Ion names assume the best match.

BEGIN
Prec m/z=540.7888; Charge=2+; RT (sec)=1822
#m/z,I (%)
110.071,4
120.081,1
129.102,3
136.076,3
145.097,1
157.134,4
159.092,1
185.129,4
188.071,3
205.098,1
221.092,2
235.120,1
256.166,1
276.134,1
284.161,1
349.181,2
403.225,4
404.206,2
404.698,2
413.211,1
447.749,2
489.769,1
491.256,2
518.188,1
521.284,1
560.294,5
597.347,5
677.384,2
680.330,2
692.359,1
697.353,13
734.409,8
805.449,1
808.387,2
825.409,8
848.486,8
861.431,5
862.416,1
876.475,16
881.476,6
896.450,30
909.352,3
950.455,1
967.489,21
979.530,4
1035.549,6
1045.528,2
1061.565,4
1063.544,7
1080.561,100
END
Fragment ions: [(110.071, "imm(H)"), (157.134, "a2"), (159.092, "imm(W)"), (185.129, "b2"), (205.098, "y1"), (256.166, "b3"), (276.134, "y2"), (349.181, "y5++"), (403.225, "b7++"), (404.698, "y6-NH3++"), (413.211, "y6++"), (521.284, "b5"), (560.294, "y4"), (677.384, "b6"), (680.330, "y5-NH3"), (697.353, "y5"), (805.449, "b7"), (808.387, "y6-NH3"), (825.409, "y6"), (848.486, "a8"), (876.475, "b8"), (896.450, "y7"), (950.455, "y8-NH3"), (967.489, "y8")]
Top candidate: LAAQHRQAW
Estimated confidence: confident, 99%
Alternatives: none
Modified residues: none | Chemical formula: C48H73N17O12 | Matched intensity: 44% | Cleavages seen: 8 of 8 | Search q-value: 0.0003 | From protein: Docking protein 3 (DOK3, Q7L591) | Location: 162-170 | Observed mass: 1079.563 Da | Order not shown by the fragments: none

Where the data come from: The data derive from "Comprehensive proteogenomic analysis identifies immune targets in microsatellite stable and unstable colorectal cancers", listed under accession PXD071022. Sample: Homo sapiens. The sample: material: primary tumor tissue (colon); clinical group: colorectal adenocarcinoma; extract: HLA class I peptides (W6/32 immunoprecipitation). Undigested sample; no protease applied. Note that the instrument was Orbitrap Ascend.